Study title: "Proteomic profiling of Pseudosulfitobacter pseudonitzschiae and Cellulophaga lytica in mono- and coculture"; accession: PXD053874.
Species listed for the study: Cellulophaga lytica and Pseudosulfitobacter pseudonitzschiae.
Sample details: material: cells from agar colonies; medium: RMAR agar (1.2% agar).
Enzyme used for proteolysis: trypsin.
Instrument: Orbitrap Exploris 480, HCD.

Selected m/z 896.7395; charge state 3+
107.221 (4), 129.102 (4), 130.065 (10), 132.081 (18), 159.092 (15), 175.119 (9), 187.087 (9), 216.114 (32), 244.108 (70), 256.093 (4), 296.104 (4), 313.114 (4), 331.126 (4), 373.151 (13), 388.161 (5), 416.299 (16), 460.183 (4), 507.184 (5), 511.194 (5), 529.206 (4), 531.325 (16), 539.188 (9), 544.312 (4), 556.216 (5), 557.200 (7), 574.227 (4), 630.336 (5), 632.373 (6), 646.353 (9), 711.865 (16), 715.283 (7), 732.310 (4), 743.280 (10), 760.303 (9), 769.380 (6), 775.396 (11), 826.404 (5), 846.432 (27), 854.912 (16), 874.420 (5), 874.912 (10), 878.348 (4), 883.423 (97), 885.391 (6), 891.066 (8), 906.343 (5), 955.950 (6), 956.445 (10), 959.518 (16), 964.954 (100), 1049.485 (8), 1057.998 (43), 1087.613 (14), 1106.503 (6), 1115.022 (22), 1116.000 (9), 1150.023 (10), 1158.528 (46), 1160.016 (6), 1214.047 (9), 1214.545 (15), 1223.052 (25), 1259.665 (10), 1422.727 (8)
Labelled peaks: 175.119 is y1; 416.299 is y3; 531.325 is y4; 646.353 is y5; 775.396 is y6; 846.432 is y7; 959.518 is y8; 1087.613 is y9; 544.312 is y9++; 1259.665 is y11; 630.336 is y11++; 1422.727 is y12; 711.865 is y12++; 769.380 is y13++; 826.404 is y14++; 854.912 is y15++; 883.423 is y16++; 964.954 is y17++; 1057.998 is y18++; 1115.022 is y19++; 1158.528 is y20++; 1223.052 is y21++; 244.108 is b2; 373.151 is b3; 460.183 is b4; 574.227 is b5; 760.303 is b6; 874.420 is y16-H2O++; 874.912 is y16-NH3++; 955.950 is y17-H2O++; 956.445 is y17-NH3++; 1049.485 is y18-NH3++; 1106.503 is y19-NH3++; 1150.023 is y20-NH3++; 1214.047 is y21-H2O++; 1214.545 is y21-NH3++; 556.216 is b5-H2O; 557.200 is b5-NH3; 743.280 is b6-NH3; 906.343 is b7-NH3; 216.114 is a2; 732.310 is a6; 891.066 is precursor-NH3+++; 313.114 is internal ESN-H2O; 331.126 is internal ESN; 388.161 is internal SNW; 159.092 is immonium W
Proposed peptide: GWESNWYGGNDYGDKLAEDDKIR
Match confidence: 0.99
Modifications: none; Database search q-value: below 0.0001; Protein's organism: Cellulophaga lytica; Observed mass: 2687.197 Da